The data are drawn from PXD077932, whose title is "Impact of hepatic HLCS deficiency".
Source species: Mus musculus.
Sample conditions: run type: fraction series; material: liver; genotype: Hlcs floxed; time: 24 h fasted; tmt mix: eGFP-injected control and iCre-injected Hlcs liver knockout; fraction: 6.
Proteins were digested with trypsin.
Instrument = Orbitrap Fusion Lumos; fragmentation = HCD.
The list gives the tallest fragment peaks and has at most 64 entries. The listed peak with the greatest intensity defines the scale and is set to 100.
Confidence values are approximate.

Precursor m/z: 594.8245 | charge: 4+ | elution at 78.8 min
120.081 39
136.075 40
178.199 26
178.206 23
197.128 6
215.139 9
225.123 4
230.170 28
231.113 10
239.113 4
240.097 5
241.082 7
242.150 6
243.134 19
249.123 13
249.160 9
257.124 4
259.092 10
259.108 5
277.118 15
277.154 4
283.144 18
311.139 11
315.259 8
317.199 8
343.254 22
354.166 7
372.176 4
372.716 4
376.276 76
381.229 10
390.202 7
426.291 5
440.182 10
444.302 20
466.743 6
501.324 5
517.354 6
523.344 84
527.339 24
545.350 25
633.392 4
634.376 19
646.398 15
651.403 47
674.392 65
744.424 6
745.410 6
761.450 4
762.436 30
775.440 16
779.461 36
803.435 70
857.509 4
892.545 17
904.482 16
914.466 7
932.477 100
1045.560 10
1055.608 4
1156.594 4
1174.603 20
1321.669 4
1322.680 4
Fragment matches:
376.276 y1
523.344 y2
651.403 y3
779.461 y4
892.545 y5
1055.608 y6
343.254 b1
444.302 b2
545.350 b3
674.392 b4
803.435 b5
932.477 b6
1045.560 b7
1174.603 b8
1321.669 b9
633.392 y3-18
634.376 y3-17
761.450 y4-18
762.436 y4-17
426.291 b2-18
527.339 b3-18
914.466 b6-18
1156.594 b8-18
315.259 a1
517.354 a3
646.398 a4
775.440 a5
904.482 a6
215.139 int(EI-28)
225.123 int(EI-18)
241.082 int(EE-18)
242.150 int(IQ)
243.134 int(EI)
249.123 int(EF-28)
249.160 int(YI-28)
257.124 int(QQ)
259.092 int(EE)
259.108 int(EF-18)
277.118 int(EF)
277.154 int(YI)
283.144 int(FY-28)
311.139 int(FY)
354.166 int(EEI-18)
372.176 int(EEI)
390.202 int(IEF)
440.182 int(EFY)
120.081 Imm-F
136.075 Imm-Y
230.170 whole tag
1322.680 b9 isotope
Matches:
  (+229.16)-ITTEEEIEFYIQQFK(+229.16) (prob. 0.99)
Modifications: a TMT 6/10/11-plex tag on the N-terminus and a TMT 6/10/11-plex tag on K15
Formula: C105[13C]8H172N20[15N]2O33
Bond coverage: 14 of 14
From protein: Bifunctional epoxide hydrolase 2 (Ephx2, P34914)
Location: 440-454
Organism: Mus musculus
Neutral mass: 2375.269 Da
Order not fixed by the main ion series: none